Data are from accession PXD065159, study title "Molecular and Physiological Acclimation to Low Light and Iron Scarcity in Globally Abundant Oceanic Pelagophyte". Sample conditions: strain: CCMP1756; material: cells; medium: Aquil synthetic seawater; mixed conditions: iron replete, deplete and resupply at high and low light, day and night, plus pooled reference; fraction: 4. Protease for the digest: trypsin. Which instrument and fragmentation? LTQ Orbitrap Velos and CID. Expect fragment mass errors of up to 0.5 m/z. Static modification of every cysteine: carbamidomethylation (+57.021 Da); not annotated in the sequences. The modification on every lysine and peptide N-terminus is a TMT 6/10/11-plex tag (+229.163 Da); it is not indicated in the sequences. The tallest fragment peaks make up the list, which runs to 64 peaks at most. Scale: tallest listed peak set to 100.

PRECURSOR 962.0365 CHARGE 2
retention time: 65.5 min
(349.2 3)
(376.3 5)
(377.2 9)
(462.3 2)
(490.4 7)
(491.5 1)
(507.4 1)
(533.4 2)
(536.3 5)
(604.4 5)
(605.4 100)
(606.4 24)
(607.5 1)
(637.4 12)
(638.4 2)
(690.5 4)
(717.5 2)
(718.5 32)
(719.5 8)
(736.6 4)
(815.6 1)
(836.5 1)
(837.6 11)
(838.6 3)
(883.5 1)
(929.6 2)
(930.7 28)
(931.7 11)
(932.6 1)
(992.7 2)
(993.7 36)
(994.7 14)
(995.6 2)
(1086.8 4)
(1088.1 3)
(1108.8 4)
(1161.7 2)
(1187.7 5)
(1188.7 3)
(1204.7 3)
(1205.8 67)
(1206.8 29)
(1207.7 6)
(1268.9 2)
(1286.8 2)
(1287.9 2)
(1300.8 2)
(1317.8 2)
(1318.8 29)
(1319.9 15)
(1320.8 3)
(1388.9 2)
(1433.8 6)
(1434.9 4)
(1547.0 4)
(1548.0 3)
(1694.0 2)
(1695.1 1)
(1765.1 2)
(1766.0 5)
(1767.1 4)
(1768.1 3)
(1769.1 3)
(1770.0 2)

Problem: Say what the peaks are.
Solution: 376.3: y1+ | 536.3: y2+ | 637.4: y3+ | 736.6: y4+ | 837.6: y5+ | 993.7: y7+ | 1108.8: y8+ | 1205.8: y9+ | 1318.8: y10+ | 1433.8: y11+ | 717.5: y11++ | 1547.0: y12+ | 377.2: b1+ | 490.4: b2+ | 605.4: b3+ | 718.5: b4+ | 815.6: b5+ | 930.7: b6+ | 1086.8: b8+ | 1286.8: b10+ | 1300.8: y10-H2O+ | 1268.9: b10-H2O+ | 462.3: a2+ | 690.5: a4+ | 491.5: b2+ isotope | 606.4: b3+ isotope | 638.4: y3+ isotope | 838.6: y5+ isotope | 931.7: b6+ isotope | 994.7: y7+ isotope | 1206.8: y9+ isotope | 1287.9: b10+ isotope | 1319.9: y10+ isotope | 1434.9: y11+ isotope

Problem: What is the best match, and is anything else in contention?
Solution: FLDIPDGVTVTCK
Est. probability: 99%

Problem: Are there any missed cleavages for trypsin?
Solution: Zero.

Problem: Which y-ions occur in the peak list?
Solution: y1, y2, y3, y4, y5, y7, y8, y9, y10, y11 and y12.

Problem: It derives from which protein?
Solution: Large ribosomal subunit protein uL6 alpha-beta domain-containing protein (PECAL_4P03220, A0A8J2WY53), residues 9 to 21.

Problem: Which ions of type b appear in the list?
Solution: b1, b2, b3, b4, b5, b6, b8 and b10.